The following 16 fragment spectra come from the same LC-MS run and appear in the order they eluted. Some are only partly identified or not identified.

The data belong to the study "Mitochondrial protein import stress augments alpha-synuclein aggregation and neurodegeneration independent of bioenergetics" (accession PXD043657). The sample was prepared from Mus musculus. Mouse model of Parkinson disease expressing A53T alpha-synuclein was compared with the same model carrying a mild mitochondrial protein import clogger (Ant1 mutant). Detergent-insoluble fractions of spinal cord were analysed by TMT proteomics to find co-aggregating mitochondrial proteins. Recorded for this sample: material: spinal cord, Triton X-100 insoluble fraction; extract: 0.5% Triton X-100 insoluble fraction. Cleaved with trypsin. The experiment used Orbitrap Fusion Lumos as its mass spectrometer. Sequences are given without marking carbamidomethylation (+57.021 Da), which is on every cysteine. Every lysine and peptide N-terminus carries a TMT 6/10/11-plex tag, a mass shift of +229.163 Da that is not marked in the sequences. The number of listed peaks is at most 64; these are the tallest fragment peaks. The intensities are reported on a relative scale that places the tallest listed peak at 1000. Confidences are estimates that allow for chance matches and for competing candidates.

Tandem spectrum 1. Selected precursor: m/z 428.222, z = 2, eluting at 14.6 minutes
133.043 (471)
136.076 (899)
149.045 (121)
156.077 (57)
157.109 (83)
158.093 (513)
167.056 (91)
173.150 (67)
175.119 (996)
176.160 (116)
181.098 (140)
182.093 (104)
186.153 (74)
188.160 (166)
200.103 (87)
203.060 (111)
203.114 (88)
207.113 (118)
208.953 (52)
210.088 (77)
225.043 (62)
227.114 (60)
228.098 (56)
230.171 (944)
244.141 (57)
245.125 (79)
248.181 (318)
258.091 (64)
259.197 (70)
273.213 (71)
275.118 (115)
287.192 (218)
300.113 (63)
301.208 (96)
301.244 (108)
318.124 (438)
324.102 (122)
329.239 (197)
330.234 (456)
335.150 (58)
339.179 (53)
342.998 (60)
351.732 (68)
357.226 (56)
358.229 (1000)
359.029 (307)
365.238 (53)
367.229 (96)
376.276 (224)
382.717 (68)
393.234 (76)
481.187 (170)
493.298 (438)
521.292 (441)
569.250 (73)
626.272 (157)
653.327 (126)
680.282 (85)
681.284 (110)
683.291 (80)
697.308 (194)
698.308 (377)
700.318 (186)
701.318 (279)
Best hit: no reliable match

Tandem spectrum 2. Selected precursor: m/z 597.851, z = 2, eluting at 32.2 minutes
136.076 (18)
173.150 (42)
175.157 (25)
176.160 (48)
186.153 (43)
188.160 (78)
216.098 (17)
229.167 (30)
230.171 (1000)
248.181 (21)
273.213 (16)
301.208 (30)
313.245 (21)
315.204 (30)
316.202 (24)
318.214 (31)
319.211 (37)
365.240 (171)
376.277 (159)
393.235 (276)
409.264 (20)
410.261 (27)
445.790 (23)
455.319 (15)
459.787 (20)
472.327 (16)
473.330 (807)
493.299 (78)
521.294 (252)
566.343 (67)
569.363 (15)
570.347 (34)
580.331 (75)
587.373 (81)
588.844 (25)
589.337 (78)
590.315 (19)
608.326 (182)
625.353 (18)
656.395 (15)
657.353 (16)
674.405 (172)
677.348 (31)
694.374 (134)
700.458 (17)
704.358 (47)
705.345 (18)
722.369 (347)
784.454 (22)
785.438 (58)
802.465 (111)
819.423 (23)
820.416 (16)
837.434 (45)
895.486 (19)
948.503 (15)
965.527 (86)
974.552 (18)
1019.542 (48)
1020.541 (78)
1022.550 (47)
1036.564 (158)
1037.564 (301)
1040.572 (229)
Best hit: unassigned

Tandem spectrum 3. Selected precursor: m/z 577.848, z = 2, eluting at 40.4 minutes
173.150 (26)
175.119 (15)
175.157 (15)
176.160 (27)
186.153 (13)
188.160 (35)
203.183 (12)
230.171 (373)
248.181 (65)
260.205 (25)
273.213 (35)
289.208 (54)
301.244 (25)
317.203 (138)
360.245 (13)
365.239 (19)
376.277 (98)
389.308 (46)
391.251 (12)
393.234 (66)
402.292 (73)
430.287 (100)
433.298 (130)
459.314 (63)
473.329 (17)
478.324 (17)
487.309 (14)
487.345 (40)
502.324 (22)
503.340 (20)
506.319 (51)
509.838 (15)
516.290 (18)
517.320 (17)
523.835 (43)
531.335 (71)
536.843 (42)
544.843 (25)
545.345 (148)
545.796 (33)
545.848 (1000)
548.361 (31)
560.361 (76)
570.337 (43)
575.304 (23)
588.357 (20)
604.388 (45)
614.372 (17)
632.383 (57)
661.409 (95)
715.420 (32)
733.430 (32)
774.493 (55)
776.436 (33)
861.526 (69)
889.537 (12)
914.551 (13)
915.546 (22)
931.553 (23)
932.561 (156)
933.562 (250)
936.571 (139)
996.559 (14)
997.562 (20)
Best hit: LSHGAATIR (confidence 45%)
Assigned peaks:
  175.119 y1
  230.171 tag ion
  402.292 a2
  430.287 b2
  531.335 y5
  570.337 y6-H2O
  588.357 y6

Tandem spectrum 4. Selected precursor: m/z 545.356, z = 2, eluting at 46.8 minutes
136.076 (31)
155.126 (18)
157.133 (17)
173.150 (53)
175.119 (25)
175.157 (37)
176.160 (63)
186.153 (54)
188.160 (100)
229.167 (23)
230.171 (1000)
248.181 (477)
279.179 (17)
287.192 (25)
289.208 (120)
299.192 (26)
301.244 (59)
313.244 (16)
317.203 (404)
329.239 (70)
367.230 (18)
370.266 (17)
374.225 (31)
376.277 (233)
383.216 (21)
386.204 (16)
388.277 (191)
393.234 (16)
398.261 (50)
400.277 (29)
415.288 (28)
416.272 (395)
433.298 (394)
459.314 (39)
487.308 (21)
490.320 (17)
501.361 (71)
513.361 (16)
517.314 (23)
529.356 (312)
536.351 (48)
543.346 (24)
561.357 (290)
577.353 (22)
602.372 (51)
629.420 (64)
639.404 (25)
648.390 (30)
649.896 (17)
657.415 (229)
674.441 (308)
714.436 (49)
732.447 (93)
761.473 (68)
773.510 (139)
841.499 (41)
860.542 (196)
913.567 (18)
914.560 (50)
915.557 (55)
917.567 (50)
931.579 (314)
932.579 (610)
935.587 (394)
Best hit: VAVTGGK (confidence 70%)
Assigned peaks:
  230.171 tag ion
  301.244 a1
  329.239 b1
  376.277 y1
  400.277 b2
  415.288 y2-H2O
  416.272 y2-NH3
  433.298 y2
  490.320 y3
  536.351 precursor-H2O 2+
  629.420 a5
  639.404 b5-H2O
  657.415 b5
  714.436 b6
  761.473 y6

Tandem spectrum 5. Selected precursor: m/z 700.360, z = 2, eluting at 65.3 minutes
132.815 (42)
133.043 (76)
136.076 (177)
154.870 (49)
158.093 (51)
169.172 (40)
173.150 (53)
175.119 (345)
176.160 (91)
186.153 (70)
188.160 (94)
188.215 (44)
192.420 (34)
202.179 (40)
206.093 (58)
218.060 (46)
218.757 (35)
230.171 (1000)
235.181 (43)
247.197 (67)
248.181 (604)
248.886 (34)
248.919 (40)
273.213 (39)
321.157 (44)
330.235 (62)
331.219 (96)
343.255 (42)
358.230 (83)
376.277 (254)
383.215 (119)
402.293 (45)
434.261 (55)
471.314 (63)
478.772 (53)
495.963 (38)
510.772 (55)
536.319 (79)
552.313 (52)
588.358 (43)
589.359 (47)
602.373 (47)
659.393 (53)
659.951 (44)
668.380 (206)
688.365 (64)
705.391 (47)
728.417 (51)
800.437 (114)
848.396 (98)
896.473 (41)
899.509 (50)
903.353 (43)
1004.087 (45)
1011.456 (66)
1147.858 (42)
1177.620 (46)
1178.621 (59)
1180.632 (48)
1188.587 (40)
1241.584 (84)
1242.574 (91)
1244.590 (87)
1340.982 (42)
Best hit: QLCGCYLTR (confidence 65%)
Assigned peaks:
  133.043 immonium C(cam)
  136.076 immonium Y
  158.093 y1-NH3
  175.119 y1
  230.171 tag ion
  330.235 a1
  358.230 b1
  471.314 b2
  552.313 y4
  688.365 b4
  848.396 b5
  1011.456 b6

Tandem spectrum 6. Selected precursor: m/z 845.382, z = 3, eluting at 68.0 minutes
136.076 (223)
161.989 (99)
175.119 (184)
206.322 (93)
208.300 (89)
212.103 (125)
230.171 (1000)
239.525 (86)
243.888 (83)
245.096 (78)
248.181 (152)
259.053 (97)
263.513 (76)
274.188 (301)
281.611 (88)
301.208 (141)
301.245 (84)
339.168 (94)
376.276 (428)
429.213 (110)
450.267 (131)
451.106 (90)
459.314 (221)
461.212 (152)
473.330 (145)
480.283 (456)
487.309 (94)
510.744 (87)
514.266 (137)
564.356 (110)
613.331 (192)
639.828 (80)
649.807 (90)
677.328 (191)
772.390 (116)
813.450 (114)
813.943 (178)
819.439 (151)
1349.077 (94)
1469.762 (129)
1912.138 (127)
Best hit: M(+15.99)HYPM(+15.99)VEYCTPTTSGEDVR (confidence 70%)
Assigned peaks:
  136.076 immonium Y
  175.119 y1
  230.171 tag ion
  274.188 y2
  339.168 b3 2+
  450.267 b2-CH4SO
  461.212 b5 2+
  510.744 b6 2+
  514.266 b2
  613.331 b3-CH4SO
  677.328 b3

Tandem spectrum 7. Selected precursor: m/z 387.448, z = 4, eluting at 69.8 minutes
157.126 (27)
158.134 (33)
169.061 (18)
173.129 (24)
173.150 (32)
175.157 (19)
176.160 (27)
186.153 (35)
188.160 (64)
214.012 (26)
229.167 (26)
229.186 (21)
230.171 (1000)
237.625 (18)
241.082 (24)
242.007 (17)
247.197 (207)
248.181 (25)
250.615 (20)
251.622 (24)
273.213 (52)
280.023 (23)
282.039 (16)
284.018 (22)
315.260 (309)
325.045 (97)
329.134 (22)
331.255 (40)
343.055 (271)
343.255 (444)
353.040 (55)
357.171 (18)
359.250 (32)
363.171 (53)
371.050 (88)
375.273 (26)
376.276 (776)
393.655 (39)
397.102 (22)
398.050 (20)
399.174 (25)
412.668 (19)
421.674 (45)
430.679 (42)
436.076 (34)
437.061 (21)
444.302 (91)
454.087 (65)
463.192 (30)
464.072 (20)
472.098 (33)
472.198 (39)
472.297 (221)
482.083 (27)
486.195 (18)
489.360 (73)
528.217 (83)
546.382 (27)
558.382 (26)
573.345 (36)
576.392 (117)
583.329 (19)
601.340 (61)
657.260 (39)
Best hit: no peptide assigned

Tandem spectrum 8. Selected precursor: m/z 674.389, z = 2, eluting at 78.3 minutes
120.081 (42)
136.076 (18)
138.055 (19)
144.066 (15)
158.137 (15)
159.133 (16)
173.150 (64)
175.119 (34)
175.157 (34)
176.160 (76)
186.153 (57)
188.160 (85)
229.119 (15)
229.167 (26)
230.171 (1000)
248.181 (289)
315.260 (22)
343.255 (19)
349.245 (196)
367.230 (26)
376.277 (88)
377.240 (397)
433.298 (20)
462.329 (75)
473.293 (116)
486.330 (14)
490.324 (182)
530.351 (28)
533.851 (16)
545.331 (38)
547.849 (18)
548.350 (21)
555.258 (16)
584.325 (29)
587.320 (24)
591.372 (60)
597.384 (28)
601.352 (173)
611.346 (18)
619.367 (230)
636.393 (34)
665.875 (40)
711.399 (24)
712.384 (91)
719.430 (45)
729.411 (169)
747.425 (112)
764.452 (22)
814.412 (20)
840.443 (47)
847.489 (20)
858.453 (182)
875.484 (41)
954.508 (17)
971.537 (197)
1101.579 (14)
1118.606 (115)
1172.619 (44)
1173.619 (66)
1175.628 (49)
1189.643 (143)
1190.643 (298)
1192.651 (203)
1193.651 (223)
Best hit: no peptide assigned

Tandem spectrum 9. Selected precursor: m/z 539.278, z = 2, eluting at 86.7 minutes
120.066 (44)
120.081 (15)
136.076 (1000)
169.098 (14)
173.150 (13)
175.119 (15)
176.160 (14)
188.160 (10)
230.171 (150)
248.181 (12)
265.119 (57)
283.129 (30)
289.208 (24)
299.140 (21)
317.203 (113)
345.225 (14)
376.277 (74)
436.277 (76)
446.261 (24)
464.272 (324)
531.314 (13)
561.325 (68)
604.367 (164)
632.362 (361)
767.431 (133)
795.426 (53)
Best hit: not identified

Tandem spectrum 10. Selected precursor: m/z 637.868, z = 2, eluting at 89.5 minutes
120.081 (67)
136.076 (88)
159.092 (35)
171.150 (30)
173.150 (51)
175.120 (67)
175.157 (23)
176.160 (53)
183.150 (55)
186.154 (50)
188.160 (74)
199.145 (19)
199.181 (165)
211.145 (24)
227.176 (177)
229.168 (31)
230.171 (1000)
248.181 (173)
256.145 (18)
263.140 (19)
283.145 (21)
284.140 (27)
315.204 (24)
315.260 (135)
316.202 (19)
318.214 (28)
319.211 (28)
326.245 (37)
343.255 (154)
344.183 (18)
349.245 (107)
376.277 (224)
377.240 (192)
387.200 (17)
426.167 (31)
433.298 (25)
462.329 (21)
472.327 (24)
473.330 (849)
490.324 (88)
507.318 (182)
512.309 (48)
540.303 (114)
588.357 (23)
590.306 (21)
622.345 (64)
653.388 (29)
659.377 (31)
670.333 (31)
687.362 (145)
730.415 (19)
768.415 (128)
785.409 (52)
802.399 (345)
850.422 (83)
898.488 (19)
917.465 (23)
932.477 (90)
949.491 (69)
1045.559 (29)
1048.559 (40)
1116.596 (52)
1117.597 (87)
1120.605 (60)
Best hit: TQMPDPK (confidence 35%)
Assigned peaks:
  230.171 tag ion
  376.277 y1
  473.330 y2
  588.357 y3
  802.399 b5

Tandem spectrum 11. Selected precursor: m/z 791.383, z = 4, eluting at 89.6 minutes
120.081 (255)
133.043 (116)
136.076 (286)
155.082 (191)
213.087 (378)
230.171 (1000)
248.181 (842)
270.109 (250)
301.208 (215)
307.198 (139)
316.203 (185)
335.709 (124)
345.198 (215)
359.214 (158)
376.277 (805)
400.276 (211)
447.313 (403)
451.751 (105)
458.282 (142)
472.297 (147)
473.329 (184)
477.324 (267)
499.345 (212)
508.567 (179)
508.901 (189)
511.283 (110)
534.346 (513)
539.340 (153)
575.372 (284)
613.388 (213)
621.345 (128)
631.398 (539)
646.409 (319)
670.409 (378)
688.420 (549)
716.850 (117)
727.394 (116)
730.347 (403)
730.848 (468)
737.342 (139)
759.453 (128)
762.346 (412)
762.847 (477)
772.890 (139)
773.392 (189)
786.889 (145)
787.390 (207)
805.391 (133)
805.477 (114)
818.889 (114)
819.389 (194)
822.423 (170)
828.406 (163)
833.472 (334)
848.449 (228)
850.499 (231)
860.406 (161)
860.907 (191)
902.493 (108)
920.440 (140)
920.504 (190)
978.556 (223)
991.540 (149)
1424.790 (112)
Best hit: not identified

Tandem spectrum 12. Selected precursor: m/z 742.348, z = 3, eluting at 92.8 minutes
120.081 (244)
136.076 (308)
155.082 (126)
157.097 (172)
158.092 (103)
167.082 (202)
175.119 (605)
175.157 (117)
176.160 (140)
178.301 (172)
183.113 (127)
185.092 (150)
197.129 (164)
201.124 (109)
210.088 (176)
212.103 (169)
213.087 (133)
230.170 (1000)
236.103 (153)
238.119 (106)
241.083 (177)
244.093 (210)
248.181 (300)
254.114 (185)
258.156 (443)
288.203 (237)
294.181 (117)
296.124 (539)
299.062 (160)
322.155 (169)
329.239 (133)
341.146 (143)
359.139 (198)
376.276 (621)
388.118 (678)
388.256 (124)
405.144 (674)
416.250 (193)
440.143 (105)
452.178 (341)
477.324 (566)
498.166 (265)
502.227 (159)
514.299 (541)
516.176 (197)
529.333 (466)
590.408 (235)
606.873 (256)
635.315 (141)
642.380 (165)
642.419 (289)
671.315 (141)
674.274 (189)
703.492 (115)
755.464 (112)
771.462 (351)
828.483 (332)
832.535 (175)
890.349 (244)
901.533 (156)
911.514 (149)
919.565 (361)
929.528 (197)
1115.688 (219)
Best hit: WLLEGTPSSASEGDEDM(+15.99)R (confidence 90%)
Assigned peaks:
  158.092 y1-NH3
  175.119 y1
  210.088 y3-H2O 2+
  230.170 tag ion
  258.156 y2-CH4SO
  322.155 y2
  388.256 a1
  416.250 b1
  502.227 y4-CH4SO
  529.333 b2
  642.419 b3
  674.274 y6-CH4SO
  771.462 b4
  828.483 b5
  890.349 y8-CH4SO
  901.533 a6
  911.514 b6-H2O
  929.528 b6

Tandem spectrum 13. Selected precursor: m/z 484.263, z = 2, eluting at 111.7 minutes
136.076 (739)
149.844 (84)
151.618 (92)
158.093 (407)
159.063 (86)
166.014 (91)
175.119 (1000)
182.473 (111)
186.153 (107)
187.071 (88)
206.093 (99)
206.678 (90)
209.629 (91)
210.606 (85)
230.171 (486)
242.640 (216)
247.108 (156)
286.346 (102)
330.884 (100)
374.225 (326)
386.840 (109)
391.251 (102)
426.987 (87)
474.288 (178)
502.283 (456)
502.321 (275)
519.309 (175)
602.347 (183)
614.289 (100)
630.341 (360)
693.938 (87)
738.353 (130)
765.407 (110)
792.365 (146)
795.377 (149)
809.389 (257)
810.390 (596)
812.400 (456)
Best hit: none found

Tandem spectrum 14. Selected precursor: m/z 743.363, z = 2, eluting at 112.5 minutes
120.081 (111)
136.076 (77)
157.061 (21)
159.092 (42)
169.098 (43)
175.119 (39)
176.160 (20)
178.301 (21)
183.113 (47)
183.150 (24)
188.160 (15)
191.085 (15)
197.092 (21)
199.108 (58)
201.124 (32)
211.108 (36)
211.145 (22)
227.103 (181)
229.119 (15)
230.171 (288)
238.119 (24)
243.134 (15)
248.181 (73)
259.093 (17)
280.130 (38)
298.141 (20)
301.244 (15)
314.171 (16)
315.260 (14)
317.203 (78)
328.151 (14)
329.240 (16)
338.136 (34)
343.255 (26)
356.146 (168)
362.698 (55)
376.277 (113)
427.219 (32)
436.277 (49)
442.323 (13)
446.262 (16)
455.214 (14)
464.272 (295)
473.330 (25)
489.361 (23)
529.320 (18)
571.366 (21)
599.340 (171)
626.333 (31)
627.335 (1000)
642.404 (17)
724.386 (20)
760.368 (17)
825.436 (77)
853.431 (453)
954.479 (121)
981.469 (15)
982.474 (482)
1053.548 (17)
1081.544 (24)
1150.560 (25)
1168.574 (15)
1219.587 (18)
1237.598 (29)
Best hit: unassigned

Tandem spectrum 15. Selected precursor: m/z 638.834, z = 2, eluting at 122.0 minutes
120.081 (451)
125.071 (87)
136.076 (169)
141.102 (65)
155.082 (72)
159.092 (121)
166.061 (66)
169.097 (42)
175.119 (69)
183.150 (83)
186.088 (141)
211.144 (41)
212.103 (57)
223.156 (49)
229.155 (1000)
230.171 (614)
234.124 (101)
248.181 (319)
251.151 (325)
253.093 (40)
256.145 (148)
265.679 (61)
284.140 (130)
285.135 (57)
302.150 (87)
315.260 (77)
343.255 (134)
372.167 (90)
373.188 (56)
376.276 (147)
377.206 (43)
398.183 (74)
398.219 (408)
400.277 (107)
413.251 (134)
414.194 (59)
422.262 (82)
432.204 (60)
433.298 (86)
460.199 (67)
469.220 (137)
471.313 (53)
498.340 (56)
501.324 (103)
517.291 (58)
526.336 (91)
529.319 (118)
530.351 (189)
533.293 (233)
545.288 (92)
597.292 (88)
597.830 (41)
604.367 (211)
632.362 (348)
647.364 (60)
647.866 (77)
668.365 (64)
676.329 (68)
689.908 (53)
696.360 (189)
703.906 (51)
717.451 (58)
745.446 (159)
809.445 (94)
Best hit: no confident match

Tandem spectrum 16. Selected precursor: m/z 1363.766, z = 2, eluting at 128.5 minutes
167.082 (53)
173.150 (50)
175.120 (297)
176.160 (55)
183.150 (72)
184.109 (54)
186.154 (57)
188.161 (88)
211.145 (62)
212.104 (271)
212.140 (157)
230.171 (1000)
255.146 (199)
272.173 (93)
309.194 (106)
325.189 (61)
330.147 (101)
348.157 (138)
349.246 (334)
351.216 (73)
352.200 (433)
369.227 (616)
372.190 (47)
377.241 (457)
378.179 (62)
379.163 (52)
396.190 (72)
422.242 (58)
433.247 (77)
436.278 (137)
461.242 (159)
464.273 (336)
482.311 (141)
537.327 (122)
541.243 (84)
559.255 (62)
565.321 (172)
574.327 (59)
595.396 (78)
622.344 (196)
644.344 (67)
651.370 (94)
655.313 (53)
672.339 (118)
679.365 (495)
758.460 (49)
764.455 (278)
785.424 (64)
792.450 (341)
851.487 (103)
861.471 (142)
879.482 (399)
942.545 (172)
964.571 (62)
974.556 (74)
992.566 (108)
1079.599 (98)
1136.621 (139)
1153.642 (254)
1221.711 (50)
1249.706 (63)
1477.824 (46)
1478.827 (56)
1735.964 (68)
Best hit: FSTGGLSISGLNPLPNPSYLLPPR (confidence 99%)
Assigned peaks:
  175.120 y1
  183.150 int. PL-CO
  184.109 int. NP-CO
  211.145 int. PL
  212.104 int. NP
  230.171 tag ion
  255.146 y2-NH3
  272.173 y2
  325.189 int. LNP
  330.147 int. PSY-H2O
  348.157 int. PSY
  349.246 a1
  351.216 y3-H2O
  352.200 y3-NH3
  369.227 y3
  372.190 int. SGLN
  377.241 b1
  396.190 int. PNPS
  422.242 int. NPLP
  436.278 a2
  461.242 int. PSYL
  464.273 b2
  482.311 y4
  537.327 a3
  559.255 int. PNPSY
  565.321 b3
  574.327 int. PSYLL
  595.396 y5
  622.344 b4
  651.370 a5
  672.339 int. PNPSYL
  679.365 b5
  758.460 y6
  764.455 a6
  792.450 b6
  851.487 a7
  861.471 b7-H2O
  879.482 b7
  942.545 y8
  964.571 a8
  974.556 b8-H2O
  992.566 b8
  1079.599 b9
  1136.621 b10
  1153.642 y10
  1221.711 a11
  1249.706 b11
  1477.824 y13
  1478.827 y13 iso1